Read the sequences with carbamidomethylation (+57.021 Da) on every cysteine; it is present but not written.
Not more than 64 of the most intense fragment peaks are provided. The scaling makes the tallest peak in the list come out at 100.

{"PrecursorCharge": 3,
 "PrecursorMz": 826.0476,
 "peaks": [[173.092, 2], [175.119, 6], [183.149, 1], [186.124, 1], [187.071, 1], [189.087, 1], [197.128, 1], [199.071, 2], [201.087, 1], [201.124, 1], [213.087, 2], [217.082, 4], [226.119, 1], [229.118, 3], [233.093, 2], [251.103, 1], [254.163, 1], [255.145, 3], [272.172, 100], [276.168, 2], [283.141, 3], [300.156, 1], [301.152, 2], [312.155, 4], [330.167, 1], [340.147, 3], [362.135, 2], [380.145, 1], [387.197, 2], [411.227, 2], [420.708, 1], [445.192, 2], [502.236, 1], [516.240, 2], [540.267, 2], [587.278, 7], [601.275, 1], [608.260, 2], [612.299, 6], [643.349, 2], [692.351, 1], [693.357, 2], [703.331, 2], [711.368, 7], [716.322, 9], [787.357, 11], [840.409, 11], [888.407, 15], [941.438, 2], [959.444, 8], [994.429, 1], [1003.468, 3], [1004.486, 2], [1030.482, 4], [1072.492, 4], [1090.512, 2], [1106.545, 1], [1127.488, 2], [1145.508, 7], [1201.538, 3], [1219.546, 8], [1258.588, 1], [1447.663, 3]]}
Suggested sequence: NGKPDVVEYSEIDAATAEAEDPR
Confidence: high
Molecular formula: C104H162N28O42
Calculated monoisotopic mass: 2475.1401 Da
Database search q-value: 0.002
Protein match: UDP-N-acetylglucosamine diphosphorylase (BJF96_g807, A0A2J8F5S4)
Observed mass: 2475.121 Da
Residues the ladder does not order: N1-E11
Fragment ions: 173.092 [int AT], 175.119 [y1], 186.124 [int GK], 187.071 [int DA], 189.087 [int SE-28], 199.071 [int SE-18], 201.087 [int AE], 201.124 [int VE-28], 213.087 [int PD], 217.082 [int SE], 229.118 [int VE], 233.093 [int YS-18], 251.103 [int YS], 254.163 [y2-18], 255.145 [y2-17], 272.172 [y2], 283.141 [b3-17], 300.156 [int IDA], 312.155 [int PDV], 330.167 [int SEI], 362.135 [int EYS-18], 380.145 [int EYS], 387.197 [y3], 411.227 [int PDVV], 445.192 [int SEID], 516.240 [y4], 540.267 [int PDVVE], 587.278 [y5], 601.275 [b11-17^2], 693.357 [b7-17], 703.331 [int PDVVEY], 716.322 [y6], 787.357 [y7], 888.407 [y8], 941.438 [y9-18], 959.444 [y9], 1030.482 [y10], 1072.492 [b10-17], 1127.488 [y11-18], 1145.508 [y11], 1201.538 [b11-17], 1258.588 [y12]

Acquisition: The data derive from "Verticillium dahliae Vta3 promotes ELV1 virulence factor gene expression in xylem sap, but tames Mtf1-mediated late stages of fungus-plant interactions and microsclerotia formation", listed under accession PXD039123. Sample: Verticillium dahliae JR2. The sample: strain: JR2; material: mycelium; medium: potato dextrose medium; time: 5 days growth; extract: GFP-Trap pull-down eluate. Proteins were proteolysed with trypsin. Note that the instrument was Q Exactive HF. Fragments with a clear isotope pattern were recalculated as singly charged ions.